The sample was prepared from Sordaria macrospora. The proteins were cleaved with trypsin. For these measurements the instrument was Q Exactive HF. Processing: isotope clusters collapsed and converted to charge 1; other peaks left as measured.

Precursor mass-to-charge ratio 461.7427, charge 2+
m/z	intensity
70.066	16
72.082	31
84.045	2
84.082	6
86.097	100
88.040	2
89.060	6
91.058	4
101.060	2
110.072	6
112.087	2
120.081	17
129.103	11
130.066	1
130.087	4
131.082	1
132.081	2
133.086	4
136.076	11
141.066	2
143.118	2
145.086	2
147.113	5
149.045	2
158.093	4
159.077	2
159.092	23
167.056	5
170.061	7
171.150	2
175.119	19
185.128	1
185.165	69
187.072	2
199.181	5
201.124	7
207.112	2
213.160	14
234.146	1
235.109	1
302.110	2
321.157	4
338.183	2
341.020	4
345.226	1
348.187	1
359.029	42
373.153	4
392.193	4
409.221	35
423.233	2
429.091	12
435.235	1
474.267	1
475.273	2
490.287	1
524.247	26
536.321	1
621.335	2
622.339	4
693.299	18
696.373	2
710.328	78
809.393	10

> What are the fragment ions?
175.119: y1 +R
338.183: y2 +Y
409.221: y3 +A
524.247: y4 +D
710.328: y5 +W
809.393: y6 +V
213.160: b2 +LV
158.093: y1-NH3
321.157: y2-NH3
392.193: y3-NH3
693.299: y5-NH3
185.165: a2
159.077: DA-CO internal
187.072: DA internal
207.112: AY-CO internal
235.109: AY internal
373.153: WDA internal
72.082: immonium V
86.097: immonium L/I
88.040: immonium D
112.087: immonium R-NH3
136.076: immonium Y
159.092: immonium W

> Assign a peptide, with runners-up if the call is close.
LVWDAYR [0.99]

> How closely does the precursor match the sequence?
By calculation the m/z is 461.7427, which means an error of 0.0 ppm.

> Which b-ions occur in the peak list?
b2.